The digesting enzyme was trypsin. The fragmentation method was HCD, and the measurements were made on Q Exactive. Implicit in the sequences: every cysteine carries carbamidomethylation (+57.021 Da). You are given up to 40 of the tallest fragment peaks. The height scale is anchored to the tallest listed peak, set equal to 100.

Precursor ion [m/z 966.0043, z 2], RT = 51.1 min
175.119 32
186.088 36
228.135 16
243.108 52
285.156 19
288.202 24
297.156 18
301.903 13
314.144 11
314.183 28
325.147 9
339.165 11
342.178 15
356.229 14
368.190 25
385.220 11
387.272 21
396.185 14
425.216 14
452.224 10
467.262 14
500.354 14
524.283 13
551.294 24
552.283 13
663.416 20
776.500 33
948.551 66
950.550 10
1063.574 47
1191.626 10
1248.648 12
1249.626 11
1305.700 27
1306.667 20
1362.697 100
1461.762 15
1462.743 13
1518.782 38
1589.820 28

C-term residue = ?
It is arginine (R).

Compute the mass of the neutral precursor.
In daltons, 1929.994, from (m/z − 1.00728) × 2.

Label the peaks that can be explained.
175.119 -> y1+, 186.088 -> b2+, 228.135 -> int(GVA), 243.108 -> b3+, 285.156 -> int(QGV), 288.202 -> y2+, 314.183 -> a4+, 325.147 -> b4-NH3+, 342.178 -> b4+, 387.272 -> y3+, 396.185 -> b5-NH3+, 452.224 -> b6-H2O+, 500.354 -> y4+, 551.294 -> b7-H2O+, 552.283 -> b7-NH3+, 663.416 -> y5+, 776.500 -> y6+, 948.551 -> y8+, 1063.574 -> y9+, 1191.626 -> y10+, 1248.648 -> y11+, 1362.697 -> y13+, 1461.762 -> y14+, 1518.782 -> y15+, 1589.820 -> y16+

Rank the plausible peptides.
GQGVAGVGGGQN(deam)GDLYLVIR
P(correct): 99%

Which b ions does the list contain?
b2, b3 and b4.

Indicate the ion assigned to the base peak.
The peak at m/z 1362.697 is assigned to y13+, which represents the last 13 residues (GGGQNGDLYLVIR), charge 1+.